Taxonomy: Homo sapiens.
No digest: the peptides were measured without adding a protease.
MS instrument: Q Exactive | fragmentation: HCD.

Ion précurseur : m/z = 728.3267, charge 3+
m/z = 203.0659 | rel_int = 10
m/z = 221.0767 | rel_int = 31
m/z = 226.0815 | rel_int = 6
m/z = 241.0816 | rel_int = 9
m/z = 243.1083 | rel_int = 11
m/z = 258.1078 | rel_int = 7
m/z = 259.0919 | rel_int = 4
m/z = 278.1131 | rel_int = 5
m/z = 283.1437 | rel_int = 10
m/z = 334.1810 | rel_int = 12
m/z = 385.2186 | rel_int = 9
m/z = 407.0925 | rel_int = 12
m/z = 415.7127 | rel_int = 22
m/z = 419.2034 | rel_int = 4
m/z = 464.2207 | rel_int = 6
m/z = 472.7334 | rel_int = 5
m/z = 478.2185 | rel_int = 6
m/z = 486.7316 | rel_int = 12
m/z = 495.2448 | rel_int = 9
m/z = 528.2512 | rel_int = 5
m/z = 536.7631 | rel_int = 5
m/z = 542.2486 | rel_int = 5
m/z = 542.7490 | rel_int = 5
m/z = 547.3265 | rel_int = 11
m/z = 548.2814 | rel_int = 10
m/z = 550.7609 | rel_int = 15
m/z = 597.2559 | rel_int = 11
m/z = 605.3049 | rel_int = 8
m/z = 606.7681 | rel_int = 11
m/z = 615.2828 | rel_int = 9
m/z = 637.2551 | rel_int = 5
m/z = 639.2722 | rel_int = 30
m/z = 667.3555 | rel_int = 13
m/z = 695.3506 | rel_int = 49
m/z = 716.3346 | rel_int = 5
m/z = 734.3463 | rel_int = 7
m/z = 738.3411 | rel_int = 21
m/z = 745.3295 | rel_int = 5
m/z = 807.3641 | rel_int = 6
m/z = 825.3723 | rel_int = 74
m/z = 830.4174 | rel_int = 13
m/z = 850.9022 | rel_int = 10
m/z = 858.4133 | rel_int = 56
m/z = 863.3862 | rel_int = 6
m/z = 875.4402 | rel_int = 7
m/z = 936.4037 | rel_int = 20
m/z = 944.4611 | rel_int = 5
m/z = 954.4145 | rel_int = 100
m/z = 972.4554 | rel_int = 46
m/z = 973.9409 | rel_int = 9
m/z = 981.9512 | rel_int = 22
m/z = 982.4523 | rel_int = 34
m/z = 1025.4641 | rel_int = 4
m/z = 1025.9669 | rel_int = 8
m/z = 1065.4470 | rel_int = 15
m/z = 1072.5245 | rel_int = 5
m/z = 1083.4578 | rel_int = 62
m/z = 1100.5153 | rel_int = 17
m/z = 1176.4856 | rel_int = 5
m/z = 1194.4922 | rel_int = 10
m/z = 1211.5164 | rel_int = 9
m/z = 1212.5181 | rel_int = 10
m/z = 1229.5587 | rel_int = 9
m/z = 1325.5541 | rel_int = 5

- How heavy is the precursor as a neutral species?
  It comes to 2181.958 Da, via (m/z − 1.00728) × 3.

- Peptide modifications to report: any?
  No modifications to list.

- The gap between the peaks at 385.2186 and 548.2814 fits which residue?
  Subtraction gives 163.0628, which matches the residue mass of tyrosine (Y) (163.0633).

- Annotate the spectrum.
  y_8 (954.4145), y_7 (825.3723), y_9 (1083.4578), b_6 (858.4133), b_5 (695.3506), b_7 (972.4554), b_15^2 iso1 (982.4523), y_2 (221.0767), y_5 (639.2722), b_15^2 (981.9512), y_6 (738.3411), y_8-18 (936.4037), b_8 (1100.5153), b_8^2 (550.7609), y_9-18 (1065.4470), a_6 (830.4174), a_5 (667.3555), b_7^2 (486.7316), int NQ (243.1083), b_9-17^2 (606.7681), y_10-18^2 (597.2559), b_13^2 (850.9022), y_10-17 (1194.4922), y_10 iso1 (1212.5181), b_4 (548.2814), y_2-18 (203.0659), b_3 (385.2186), int EE-18 (241.0816), y_10 (1211.5164), b_9^2 (615.2828), b_9 (1229.5587), b_16^2 iso1 (1025.9669), int QE (258.1078), b_7-17^2 (478.2185), y_7-18 (807.3641), int YN (278.1131), b_8-17^2 iso1 (542.7490), a_8 (1072.5245), y_11 (1325.5541), a_7 (944.4611), b_8-17^2 (542.2486), int EE (259.0919), int RFD (419.2034), b_16^2 (1025.4641)

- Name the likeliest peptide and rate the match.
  {"LDRYFYNQEESVRFDSD": "near certain"}